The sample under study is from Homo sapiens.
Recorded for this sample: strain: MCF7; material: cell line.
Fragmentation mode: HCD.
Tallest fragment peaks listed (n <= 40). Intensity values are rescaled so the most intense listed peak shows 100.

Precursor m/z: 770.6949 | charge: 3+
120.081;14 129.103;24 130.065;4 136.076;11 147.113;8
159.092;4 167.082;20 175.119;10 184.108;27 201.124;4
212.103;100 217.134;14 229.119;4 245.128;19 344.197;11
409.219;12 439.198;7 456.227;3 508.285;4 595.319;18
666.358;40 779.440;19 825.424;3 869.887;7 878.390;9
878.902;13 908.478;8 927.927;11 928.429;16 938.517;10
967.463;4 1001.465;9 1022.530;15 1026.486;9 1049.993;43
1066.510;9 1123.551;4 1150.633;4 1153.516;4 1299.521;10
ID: PNPFVEDDMDKNEIASVAYR (prob. 0.99)
Molecular formula: C100H152N26O35S
Explained intensity: 78%
Cleavages seen: 13 of 19
Residues the ladder does not order: P1-N2, E6-D10, A18-Y19
Ion assignments:
mz,ion
120.08,F immonium
136.08,Y immonium
175.12,y1
184.11,a2
201.12,int VE-CO
212.10,b2
217.13,int PF-CO
229.12,int VE
245.13,int PF
344.20,int PFV
409.22,y3
439.20,b4-NH3
456.23,b4
508.29,y4
595.32,y5
666.36,y6
779.44,y7
869.89,y15-NH3 2+
878.39,y15 2+
908.48,y8
927.93,y16 2+
928.43,y16 2+ iso1
1001.47,y17 2+
1022.53,y9
1049.99,y18 2+
1150.63,y10